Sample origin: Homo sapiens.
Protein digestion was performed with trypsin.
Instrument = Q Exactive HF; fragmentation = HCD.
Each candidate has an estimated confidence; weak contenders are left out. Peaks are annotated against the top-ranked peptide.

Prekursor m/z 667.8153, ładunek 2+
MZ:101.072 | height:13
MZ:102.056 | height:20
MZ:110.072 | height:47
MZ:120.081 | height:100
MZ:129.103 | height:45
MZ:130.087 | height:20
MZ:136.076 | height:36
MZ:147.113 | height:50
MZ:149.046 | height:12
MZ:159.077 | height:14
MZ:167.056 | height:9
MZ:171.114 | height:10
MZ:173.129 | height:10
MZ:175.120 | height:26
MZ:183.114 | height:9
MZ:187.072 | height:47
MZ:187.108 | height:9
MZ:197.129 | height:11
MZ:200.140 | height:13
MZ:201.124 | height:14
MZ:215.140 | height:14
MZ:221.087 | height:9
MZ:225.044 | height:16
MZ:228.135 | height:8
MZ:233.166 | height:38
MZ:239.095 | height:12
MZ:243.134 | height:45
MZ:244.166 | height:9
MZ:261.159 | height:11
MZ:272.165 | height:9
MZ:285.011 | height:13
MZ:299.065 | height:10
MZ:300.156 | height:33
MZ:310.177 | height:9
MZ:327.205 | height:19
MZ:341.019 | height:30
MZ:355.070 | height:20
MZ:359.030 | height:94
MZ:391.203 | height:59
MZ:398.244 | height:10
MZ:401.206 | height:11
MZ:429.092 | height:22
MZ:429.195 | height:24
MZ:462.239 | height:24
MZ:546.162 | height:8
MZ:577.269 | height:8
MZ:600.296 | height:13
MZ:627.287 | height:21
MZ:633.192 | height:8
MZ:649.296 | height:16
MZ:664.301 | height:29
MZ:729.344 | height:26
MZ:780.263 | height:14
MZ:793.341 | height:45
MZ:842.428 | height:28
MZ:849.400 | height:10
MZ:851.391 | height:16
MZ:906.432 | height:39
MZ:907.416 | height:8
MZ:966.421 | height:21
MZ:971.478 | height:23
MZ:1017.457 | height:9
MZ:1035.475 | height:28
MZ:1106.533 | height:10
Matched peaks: 147.113: y1 | 391.203: y3 | 462.239: y4 | 577.269: y5 | 664.301: y6 | 793.341: y7 | 906.432: y8 | 1035.475: y9 | 187.072: b2 | 300.156: b3 | 429.195: b4 | 129.103: y1-H2O | 130.087: y1-NH3 | 327.205: y3-CH4SO | 398.244: y4-CH4SO | 729.344: y7-CH4SO | 842.428: y8-CH4SO | 971.478: y9-CH4SO | 1017.457: y9-H2O | 159.077: a2 | 272.165: a3 | 401.206: a4 | 102.056: imm(E)
Top candidate: GEIEIESDAPM[Oxidation]K (prob. 99%)
Mods: oxidation on M11
Calculated monoisotopic mass: 1333.6071 Da
Precursor mass error: +6.7 ppm
Intensity explained: 43%
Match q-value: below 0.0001
Organism: Homo sapiens
Residues whose order the peaks leave open: G1-E2, P10-M11